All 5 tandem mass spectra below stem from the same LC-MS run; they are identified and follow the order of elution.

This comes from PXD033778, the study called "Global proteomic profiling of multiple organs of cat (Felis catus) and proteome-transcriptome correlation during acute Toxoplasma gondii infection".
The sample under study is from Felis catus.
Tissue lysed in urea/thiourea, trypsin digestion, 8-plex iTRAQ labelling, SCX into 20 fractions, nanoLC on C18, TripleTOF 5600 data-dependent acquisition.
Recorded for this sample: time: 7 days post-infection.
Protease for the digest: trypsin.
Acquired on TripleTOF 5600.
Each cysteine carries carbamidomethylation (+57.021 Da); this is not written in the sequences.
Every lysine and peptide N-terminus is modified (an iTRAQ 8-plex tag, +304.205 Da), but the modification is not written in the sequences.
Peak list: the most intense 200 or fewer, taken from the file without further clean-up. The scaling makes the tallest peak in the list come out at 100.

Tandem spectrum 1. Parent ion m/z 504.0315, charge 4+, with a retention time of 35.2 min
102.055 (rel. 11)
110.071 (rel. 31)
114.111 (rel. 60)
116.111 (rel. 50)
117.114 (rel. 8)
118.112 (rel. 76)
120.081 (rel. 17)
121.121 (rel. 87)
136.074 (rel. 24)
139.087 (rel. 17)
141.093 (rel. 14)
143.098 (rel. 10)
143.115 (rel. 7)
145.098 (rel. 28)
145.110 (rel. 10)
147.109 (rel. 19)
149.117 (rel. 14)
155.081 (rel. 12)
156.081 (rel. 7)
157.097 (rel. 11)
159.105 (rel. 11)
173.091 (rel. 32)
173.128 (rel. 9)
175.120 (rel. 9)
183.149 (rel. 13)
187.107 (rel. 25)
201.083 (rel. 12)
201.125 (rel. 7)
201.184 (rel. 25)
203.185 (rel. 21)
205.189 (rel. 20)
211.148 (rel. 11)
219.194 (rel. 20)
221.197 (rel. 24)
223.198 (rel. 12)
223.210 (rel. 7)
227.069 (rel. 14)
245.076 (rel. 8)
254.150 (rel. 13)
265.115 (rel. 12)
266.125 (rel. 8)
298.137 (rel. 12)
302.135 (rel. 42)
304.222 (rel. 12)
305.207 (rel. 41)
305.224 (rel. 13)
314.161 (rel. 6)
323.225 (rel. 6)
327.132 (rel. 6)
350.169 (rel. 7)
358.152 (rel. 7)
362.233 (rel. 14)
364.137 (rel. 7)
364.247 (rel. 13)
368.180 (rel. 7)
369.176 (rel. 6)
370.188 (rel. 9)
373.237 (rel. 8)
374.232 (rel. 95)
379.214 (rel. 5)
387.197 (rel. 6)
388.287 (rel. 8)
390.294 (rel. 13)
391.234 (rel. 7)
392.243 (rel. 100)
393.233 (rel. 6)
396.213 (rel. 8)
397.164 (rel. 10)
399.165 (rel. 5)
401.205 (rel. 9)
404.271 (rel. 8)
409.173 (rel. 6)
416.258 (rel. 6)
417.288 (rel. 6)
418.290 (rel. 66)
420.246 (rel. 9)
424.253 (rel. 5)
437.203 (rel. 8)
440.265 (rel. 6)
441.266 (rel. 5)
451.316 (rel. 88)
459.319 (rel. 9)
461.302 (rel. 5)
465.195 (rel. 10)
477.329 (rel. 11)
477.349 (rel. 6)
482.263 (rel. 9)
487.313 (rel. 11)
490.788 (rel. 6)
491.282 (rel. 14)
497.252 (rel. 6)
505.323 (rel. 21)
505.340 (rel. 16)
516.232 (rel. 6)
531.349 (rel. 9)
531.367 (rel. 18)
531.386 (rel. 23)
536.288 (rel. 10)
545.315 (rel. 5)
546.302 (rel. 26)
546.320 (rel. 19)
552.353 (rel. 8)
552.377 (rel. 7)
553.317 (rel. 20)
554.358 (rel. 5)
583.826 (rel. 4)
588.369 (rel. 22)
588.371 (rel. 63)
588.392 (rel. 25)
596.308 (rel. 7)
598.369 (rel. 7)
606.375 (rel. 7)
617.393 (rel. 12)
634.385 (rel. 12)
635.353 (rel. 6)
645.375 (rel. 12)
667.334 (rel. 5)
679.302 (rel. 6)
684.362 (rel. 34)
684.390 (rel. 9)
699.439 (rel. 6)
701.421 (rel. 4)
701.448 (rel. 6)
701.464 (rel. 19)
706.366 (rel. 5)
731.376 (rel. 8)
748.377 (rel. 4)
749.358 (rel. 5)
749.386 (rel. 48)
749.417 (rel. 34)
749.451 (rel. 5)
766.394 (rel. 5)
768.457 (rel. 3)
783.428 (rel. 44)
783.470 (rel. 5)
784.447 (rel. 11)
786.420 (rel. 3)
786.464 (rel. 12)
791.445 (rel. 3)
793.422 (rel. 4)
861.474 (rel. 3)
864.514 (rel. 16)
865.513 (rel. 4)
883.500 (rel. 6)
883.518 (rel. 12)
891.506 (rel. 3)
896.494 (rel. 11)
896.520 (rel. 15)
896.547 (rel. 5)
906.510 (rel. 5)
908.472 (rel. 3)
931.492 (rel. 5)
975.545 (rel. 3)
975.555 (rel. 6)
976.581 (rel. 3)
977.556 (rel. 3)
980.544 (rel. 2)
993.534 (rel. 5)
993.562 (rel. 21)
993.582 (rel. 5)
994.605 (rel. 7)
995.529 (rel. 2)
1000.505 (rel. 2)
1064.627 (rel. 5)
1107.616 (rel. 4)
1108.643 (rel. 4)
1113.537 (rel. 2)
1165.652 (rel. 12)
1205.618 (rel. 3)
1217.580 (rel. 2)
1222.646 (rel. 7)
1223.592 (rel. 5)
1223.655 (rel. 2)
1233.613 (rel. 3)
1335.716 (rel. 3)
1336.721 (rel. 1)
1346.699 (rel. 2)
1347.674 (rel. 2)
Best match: SLEDVTAEYIHK
Chance of being right: 99%
Fragment annotation:
451.316: y1
588.371: y2
701.464: y3
864.514: y4
993.562: y5
1165.652: y7
392.243: b1
749.386: b4
424.253: y4-NH3++
975.555: y5-H2O
487.313: b2-H2O
731.376: b4-H2O
931.492: b6-H2O
364.247: a1
477.329: a2
606.375: a3
302.135: TAE internal
465.195: TAEY internal
102.055: immonium E
110.071: immonium H
136.074: immonium Y
114.111: reporter
116.111: reporter
117.114: reporter
118.112: reporter
121.121: reporter
865.513: y4 13C

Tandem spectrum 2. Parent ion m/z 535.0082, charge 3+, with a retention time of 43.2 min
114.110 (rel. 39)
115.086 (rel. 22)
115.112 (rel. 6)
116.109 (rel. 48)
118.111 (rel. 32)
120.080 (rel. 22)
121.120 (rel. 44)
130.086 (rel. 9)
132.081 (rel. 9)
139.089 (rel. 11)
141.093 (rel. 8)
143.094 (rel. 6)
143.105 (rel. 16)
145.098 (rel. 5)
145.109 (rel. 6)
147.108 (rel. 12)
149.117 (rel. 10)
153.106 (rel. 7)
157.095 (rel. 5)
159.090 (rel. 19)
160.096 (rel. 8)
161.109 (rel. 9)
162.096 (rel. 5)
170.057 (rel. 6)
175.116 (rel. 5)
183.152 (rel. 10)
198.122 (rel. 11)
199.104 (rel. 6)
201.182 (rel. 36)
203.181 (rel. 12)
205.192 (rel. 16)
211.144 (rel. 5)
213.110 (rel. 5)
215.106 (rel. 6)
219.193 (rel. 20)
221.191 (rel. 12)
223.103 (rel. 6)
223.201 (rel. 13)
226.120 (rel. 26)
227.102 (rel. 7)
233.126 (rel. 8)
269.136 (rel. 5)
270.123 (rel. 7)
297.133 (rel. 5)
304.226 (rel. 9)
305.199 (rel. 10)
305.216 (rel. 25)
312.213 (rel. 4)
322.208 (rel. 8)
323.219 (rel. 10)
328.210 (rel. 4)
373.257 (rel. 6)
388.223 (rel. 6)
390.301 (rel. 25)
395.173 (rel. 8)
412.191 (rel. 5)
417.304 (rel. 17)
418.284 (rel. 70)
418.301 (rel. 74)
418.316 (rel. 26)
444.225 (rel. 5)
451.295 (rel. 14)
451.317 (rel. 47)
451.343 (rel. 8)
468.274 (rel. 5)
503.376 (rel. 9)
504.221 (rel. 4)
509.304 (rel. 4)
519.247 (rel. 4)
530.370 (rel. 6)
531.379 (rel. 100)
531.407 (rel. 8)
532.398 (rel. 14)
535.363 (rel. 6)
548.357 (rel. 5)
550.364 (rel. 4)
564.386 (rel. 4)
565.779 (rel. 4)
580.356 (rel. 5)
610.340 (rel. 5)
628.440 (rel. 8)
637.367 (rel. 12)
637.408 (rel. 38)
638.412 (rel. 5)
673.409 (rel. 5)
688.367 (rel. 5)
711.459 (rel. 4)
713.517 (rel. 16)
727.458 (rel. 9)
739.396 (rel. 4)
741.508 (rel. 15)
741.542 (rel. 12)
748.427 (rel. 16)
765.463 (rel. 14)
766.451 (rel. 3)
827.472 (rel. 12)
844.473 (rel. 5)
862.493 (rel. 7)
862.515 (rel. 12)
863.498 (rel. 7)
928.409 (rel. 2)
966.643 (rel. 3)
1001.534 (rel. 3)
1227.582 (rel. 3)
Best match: IIPLPQWK
Chance of being right: 99%
Fragment annotation:
451.317: y1
637.408: y2
765.463: y3
862.515: y4
418.301: b1
531.379: b2
628.440: b3
741.508: b4
966.643: b6
748.427: y3-NH3
390.301: a1
503.376: a2
159.090: immonium W
305.216: intact tag
114.110: reporter
115.112: reporter
116.109: reporter
118.111: reporter
121.120: reporter
638.412: y2 13C

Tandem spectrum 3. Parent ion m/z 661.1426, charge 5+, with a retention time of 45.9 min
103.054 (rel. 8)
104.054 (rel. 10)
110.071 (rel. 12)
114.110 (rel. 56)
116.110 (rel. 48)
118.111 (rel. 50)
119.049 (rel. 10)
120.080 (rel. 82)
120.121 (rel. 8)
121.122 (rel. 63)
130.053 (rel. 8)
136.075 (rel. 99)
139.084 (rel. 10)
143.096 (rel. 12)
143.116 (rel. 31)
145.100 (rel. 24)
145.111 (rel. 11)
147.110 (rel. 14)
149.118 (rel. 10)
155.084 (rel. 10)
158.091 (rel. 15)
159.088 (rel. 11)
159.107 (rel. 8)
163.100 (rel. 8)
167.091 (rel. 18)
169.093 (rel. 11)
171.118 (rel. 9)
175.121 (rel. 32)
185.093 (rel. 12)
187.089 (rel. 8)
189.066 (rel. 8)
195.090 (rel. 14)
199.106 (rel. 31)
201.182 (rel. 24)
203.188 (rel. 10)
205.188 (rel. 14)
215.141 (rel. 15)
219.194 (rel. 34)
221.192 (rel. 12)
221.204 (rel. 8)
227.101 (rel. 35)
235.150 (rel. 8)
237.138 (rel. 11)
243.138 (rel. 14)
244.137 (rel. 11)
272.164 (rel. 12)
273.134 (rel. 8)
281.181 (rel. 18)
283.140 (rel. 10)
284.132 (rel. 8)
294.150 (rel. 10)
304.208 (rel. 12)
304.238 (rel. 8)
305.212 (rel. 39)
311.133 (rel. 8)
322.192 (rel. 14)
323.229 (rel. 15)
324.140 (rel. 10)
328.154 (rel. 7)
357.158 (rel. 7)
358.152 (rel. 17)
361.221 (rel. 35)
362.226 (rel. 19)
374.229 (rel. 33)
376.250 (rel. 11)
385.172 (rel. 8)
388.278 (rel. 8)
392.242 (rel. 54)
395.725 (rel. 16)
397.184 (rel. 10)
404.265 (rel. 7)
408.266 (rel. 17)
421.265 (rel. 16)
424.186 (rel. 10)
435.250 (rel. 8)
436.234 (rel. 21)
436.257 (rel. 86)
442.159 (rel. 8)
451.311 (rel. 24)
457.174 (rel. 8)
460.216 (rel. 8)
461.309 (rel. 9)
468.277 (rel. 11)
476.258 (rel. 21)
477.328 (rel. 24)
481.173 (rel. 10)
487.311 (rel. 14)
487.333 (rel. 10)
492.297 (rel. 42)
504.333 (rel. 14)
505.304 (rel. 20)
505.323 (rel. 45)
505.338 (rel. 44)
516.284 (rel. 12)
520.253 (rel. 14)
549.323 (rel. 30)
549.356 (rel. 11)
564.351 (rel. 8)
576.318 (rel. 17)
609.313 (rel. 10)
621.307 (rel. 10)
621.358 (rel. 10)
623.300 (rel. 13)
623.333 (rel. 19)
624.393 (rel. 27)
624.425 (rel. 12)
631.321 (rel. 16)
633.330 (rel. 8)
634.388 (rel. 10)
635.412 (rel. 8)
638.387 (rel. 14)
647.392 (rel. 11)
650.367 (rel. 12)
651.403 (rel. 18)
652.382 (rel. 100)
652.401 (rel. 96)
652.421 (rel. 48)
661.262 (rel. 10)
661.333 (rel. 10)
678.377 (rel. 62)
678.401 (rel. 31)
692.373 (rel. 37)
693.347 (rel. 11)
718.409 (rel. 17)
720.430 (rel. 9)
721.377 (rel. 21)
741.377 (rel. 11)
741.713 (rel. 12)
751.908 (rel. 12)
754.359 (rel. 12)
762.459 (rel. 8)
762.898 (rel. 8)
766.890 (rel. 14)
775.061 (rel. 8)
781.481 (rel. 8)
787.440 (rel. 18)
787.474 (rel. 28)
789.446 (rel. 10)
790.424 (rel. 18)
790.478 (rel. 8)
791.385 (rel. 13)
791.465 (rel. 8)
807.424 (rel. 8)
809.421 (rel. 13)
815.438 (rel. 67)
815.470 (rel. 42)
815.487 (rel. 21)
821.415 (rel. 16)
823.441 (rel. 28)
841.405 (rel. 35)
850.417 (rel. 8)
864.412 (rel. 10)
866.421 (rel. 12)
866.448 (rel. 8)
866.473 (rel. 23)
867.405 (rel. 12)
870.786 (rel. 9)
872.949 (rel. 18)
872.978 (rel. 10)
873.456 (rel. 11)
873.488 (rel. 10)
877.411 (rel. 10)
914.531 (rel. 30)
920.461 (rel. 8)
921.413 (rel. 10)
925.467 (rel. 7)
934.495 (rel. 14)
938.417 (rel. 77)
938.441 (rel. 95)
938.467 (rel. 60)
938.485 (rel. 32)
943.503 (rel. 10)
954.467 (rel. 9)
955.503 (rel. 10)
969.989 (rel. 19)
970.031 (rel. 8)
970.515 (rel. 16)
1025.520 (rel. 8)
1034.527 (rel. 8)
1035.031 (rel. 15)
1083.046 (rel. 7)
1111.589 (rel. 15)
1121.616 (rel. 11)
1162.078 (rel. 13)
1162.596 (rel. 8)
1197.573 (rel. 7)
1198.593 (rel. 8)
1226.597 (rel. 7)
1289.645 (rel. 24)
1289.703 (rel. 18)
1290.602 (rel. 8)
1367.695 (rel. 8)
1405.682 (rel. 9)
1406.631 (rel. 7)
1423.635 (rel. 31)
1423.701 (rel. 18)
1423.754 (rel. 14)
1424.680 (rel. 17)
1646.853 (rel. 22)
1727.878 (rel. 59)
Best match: MLEMGITGPEGHVLSRPEELEAEAVFR
Chance of being right: 99%
Fragment annotation:
175.121: y1
322.192: y2
492.297: y4
692.373: y6
821.415: y7
934.495: y8
1289.645: y11
766.890: y13++
823.441: y14++
872.949: y15++
969.989: y17++
1034.527: y18++
1083.046: y19++
741.377: y20+++
1162.078: y21++
775.061: y21+++
436.257: b1
678.377: b3
809.421: b4
866.448: b5
870.786: b21+++
1405.682: b23++
158.091: y1-NH3
1727.878: y15-NH3
1025.520: y18-H2O++
1111.589: b18-NH3++
408.266: a1
104.054: immonium M
110.071: immonium H
305.212: intact tag
114.110: reporter
116.110: reporter
118.111: reporter
120.121: reporter
121.122: reporter
741.713: y20+++ 13C
873.456: y15++ 13C
1035.031: y18++ 13C

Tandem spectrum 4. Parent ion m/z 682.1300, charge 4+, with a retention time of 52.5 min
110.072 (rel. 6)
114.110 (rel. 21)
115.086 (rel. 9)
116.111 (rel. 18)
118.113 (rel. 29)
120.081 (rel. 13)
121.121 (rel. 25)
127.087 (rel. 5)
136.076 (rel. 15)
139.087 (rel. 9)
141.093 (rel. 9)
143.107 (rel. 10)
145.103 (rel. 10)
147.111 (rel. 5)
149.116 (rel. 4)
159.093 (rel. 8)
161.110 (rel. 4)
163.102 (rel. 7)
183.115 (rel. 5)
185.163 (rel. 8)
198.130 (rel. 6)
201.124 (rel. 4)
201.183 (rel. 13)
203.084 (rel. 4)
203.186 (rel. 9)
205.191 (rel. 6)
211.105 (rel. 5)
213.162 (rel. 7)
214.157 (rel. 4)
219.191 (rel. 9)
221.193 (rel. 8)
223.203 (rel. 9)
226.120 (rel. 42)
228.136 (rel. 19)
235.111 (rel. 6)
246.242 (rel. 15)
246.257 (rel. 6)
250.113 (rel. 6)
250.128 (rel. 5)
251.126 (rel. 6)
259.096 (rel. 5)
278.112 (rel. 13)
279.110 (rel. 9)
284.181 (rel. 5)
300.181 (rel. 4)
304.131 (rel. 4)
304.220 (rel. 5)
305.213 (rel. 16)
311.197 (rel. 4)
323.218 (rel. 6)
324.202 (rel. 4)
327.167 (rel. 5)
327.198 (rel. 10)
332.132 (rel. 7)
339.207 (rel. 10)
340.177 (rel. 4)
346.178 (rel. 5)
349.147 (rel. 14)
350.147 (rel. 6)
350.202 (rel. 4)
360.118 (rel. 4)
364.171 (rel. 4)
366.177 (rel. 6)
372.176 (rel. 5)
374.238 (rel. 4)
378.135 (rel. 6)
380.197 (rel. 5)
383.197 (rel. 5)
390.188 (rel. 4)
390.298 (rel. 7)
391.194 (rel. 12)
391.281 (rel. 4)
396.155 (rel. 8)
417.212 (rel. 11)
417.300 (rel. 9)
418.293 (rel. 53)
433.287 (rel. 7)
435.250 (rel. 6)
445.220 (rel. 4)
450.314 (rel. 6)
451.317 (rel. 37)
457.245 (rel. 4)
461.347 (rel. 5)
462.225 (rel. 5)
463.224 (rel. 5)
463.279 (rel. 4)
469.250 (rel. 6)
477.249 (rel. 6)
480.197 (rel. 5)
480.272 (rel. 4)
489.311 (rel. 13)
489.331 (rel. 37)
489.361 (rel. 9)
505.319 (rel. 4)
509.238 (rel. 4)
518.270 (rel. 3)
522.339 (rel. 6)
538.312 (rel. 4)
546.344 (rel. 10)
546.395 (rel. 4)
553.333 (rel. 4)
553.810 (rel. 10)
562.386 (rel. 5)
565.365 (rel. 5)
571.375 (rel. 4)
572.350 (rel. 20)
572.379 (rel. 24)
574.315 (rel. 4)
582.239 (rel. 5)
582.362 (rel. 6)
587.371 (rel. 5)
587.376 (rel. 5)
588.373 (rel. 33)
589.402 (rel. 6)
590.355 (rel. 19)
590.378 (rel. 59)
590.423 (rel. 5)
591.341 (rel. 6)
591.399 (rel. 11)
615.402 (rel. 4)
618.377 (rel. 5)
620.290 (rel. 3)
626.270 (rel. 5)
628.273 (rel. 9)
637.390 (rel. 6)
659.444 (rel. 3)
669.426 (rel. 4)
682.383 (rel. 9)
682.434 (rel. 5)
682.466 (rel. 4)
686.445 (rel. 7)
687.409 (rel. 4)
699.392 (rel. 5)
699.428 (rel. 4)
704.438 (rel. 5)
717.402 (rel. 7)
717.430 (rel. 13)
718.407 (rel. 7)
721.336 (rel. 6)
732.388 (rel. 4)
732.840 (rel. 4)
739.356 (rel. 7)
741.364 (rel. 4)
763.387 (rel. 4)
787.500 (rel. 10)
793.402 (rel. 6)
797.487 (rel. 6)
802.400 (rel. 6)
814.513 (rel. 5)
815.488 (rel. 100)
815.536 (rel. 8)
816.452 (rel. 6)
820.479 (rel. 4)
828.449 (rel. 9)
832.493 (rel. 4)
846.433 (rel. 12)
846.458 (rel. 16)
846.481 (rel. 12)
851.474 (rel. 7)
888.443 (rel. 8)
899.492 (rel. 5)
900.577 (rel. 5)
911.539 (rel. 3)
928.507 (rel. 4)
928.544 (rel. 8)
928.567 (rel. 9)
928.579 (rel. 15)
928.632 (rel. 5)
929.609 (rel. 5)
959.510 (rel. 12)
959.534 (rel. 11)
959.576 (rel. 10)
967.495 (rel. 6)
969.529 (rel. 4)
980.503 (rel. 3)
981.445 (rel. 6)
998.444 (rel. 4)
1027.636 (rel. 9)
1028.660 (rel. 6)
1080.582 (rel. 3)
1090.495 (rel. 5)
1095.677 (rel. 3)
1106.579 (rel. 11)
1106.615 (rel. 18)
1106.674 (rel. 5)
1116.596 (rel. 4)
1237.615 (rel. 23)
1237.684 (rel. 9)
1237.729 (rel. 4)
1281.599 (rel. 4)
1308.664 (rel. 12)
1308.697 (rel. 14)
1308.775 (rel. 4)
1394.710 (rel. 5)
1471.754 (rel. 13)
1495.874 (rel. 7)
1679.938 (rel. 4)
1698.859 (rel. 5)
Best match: IATPQIVINYAMFLEEHK
Chance of being right: 99%
Fragment annotation:
451.317: y1
588.373: y2
717.430: y3
846.458: y4
959.534: y5
480.272: y5++
1106.615: y6
553.810: y6++
1308.697: y8
1471.754: y9
793.402: y10++
1698.859: y11
899.492: y12++
418.293: b1
489.331: b2
590.378: b3
815.488: b5
928.579: b6
1027.636: b7
350.202: y3-H2O++
828.449: y4-H2O
572.379: b3-H2O
669.426: b4-H2O
797.487: b5-H2O
911.539: b6-NH3
1237.729: b9-NH3
390.298: a1
562.386: a3
787.500: a5
900.577: a6
203.084: AM internal
226.120: PQ internal
278.112: NY internal
327.167: TPQ internal
349.147: NYA internal
372.176: LEE internal
391.194: INY internal
110.072: immonium H
136.076: immonium Y
305.213: intact tag
114.110: reporter
116.111: reporter
118.113: reporter
121.121: reporter
350.147: NYA internal 13C

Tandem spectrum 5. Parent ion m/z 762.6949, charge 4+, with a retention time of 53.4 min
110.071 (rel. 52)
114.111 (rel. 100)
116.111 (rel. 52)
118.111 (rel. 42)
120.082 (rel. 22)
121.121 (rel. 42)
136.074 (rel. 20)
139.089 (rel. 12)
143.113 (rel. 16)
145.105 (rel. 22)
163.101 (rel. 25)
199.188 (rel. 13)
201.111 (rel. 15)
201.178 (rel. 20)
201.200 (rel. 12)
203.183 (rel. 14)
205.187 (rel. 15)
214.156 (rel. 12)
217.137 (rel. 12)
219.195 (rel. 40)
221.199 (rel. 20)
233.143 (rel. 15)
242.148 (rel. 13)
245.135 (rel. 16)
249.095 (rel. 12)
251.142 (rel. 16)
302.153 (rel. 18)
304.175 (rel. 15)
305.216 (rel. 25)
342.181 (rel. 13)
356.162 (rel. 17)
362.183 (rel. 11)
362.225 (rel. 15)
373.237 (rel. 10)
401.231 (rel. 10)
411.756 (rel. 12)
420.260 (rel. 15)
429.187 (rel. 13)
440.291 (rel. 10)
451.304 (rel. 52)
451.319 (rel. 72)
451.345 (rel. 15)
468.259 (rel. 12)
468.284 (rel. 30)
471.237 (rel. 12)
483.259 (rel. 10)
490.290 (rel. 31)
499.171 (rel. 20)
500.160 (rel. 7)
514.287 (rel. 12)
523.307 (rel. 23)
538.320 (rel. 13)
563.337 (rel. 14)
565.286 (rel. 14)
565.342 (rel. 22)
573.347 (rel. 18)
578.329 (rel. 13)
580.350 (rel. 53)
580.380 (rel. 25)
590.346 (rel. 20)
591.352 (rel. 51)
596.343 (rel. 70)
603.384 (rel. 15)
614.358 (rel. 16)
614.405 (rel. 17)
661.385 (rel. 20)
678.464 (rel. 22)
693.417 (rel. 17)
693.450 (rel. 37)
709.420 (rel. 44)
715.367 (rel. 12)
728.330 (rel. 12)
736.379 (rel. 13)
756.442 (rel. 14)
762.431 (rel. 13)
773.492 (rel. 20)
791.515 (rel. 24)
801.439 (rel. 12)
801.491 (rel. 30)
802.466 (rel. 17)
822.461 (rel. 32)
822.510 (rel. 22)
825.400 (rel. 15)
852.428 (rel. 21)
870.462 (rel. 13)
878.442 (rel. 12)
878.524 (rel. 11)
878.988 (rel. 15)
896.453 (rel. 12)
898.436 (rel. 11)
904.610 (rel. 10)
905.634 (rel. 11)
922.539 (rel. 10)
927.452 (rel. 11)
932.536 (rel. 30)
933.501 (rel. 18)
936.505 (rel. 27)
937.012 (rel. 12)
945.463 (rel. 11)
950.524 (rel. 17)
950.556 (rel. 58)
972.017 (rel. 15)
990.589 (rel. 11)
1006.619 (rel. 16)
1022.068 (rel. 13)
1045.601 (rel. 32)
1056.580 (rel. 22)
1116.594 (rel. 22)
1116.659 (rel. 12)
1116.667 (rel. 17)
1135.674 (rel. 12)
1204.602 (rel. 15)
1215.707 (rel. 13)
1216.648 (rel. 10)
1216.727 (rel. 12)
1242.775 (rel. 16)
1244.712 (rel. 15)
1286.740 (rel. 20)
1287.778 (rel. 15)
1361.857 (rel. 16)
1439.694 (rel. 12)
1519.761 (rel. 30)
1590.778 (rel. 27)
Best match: GQTPLMLAVAYGHIDAVSLLLEK
Chance of being right: 90%
Fragment annotation:
451.319: y1
580.350: y2
693.450: y3
490.290: b2
591.352: b3
801.491: b5
932.536: b6
1045.601: b7
1116.659: b8
1215.707: b9
1286.740: b10
822.461: b13++
878.988: b14++
936.505: b15++
972.017: b16++
451.304: y5-H2O++
870.462: b14-NH3++
1056.580: b18-NH3++
563.337: a3
242.148: AVA internal
429.187: AYGH internal
471.237: YGHI internal
110.071: immonium H
136.074: immonium Y
114.111: reporter
116.111: reporter
118.111: reporter
121.121: reporter
937.012: b15++ 13C